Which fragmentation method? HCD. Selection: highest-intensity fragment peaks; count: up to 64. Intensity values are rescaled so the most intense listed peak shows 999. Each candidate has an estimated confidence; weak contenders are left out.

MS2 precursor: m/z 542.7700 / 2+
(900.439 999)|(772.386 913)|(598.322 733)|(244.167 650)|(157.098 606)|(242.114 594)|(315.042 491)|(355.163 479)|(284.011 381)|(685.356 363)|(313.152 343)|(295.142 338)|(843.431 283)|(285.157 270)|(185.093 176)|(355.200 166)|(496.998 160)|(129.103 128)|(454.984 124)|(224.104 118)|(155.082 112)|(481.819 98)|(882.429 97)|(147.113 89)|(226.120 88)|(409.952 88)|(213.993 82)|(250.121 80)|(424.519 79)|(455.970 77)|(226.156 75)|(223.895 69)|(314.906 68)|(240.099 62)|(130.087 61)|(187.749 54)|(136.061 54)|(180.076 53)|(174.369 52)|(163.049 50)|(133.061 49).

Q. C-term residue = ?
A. K = lysine.

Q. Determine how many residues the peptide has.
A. Residues: 11.

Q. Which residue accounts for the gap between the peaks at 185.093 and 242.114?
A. A residue mass of 57.021, that of glycine (G), matches the observed gap of 57.021.

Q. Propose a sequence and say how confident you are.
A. SPGASSPEQPK
Est. probability: 0.99
Other contenders: none in contention

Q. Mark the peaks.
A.
129.103 → y1-18
130.087 → y1-17
147.113 → y1
155.082 → internal PG
157.098 → a2
185.093 → b2
224.104 → b3-18
226.120 → internal QP
226.156 → y2-18
242.114 → b3
244.167 → y2
285.157 → a4
295.142 → b4-18
313.152 → b4
355.163 → internal PEQ
355.200 → y3-17
598.322 → y5
685.356 → y6
772.386 → y7
843.431 → y8
882.429 → y9-18
900.439 → y9

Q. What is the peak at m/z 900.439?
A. The signal at m/z 900.439 is annotated y9: the last 9 residues (GASSPEQPK), charge 1+.